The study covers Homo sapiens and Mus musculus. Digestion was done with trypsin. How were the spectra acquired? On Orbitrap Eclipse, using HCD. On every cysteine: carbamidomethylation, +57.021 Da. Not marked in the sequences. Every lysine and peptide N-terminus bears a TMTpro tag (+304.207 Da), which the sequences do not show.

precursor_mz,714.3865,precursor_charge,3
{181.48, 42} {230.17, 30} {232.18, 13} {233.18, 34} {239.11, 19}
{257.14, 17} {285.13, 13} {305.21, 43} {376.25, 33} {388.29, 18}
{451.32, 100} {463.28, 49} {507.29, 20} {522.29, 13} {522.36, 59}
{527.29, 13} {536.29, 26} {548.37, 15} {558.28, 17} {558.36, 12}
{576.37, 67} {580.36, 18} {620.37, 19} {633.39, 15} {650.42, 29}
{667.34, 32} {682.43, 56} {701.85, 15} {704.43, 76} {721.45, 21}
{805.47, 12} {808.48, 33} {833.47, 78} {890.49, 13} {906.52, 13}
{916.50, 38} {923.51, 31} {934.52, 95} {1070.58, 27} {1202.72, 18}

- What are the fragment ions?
  451.32 [y1], 522.36 [y2], 650.42 [y3], 721.45 [y4], 808.48 [y5], 923.51 [y6], 1070.58 [y7], 376.25 [b1], 463.28 [b2], 576.37 [b3], 704.43 [b4], 833.47 [b5], 934.52 [b6], 536.29 [b7 2+], 667.34 [b9 2+], 633.39 [y3-NH3], 558.36 [b3-H2O], 916.50 [b6-H2O], 527.29 [b7-H2O 2+], 701.85 [b10-H2O 2+], 548.37 [a3], 805.47 [a5], 906.52 [a6], 239.11 [internal-TH], 257.14 [internal-HF-CO], 285.13 [internal-HF], 305.21 [tag ion]

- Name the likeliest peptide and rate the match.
  ASLQETHFDSAQAK
Conf.: 99%
Other candidates: none

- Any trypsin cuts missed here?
  Zero.

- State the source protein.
  UBX domain-containing protein 7 (Ubxn7, Q6P5G6, Mus musculus), residues 274 to 287.

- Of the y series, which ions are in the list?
  y1, y2, y3, y4, y5, y6 and y7.

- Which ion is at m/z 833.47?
  At m/z 833.47 the ion is b5, which denotes the first 5 residues (ASLQE), charge 1+.